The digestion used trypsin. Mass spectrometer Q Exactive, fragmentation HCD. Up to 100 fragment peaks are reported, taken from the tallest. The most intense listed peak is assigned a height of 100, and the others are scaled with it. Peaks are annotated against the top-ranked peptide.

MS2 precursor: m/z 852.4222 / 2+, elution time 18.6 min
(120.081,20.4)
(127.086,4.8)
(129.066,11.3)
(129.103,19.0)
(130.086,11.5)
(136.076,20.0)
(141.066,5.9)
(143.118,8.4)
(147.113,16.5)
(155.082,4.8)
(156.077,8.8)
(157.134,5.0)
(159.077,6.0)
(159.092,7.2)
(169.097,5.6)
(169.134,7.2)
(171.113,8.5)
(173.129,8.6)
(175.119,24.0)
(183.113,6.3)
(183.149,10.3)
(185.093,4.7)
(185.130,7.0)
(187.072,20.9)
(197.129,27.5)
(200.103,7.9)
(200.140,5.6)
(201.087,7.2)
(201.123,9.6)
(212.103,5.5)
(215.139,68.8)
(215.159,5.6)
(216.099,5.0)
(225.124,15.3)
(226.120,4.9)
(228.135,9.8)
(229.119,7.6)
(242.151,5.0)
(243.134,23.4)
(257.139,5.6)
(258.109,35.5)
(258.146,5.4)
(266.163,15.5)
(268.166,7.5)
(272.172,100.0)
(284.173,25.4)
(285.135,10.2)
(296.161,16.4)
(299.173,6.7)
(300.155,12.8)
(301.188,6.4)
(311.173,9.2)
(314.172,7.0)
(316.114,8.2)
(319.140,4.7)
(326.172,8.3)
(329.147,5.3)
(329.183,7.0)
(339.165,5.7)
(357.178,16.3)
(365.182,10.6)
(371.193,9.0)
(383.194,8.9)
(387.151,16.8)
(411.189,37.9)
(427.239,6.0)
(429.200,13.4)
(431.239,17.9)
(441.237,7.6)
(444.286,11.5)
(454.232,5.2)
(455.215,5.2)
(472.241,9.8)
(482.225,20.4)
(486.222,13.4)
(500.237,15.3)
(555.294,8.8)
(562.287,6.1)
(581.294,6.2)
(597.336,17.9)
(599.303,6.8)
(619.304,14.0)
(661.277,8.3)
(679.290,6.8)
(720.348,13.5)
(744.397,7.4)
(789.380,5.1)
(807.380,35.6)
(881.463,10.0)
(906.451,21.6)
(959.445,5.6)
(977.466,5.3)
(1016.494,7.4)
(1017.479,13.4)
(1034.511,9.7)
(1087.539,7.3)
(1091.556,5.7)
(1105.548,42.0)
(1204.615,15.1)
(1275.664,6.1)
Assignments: y1 +K 147.113 | y2 +H 284.173 | y3 +F 431.239 | y4 +M 562.287 | y5 +G 619.304 | y6 +T 720.348 | y7 +S 807.380 | y8 +V 906.451 | y9 +Q 1034.511 | y10 +A 1105.548 | y11 +V 1204.615 | y12 +A 1275.664 | b2 +EI 243.134 | b3 +A 314.172 | b4 +D 429.200 | b5 +A 500.237 | b6 +V 599.303 | y1-H2O 129.103 | y1-NH3 130.086 | y2-H2O 266.163 | y7-H2O 789.380 | y9-H2O 1016.494 | y9-NH3 1017.479 | y10-H2O 1087.539 | b2-H2O 225.124 | b3-H2O 296.161 | b4-H2O 411.189 | b5-H2O 482.225 | b6-H2O 581.294 | a2 215.139 | a5 472.241 | int TG-H2O 141.066 | int AV-CO 143.118 | int IA-CO 157.134 | int TG 159.077 | int AV 171.113 | int IA 185.130 | int AD 187.072 | int AQ 200.103 | int QV-CO 200.140 | int QV 228.135 | int AVA 242.151 | int FH-CO 257.139 | int ADA 258.109 | int FH 285.135 | int VAQ 299.173 | int IAD 300.155 | int ADAV 357.178 | int IADA 371.193 | immonium F 120.081
Candidate: EIADAVAQVSTGMFHK, probability 99%
Modifications: none
Bonds covered: 14 of 15
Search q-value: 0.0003
Measured neutral mass: 1702.830 Da
Order taken from the database: E1-I2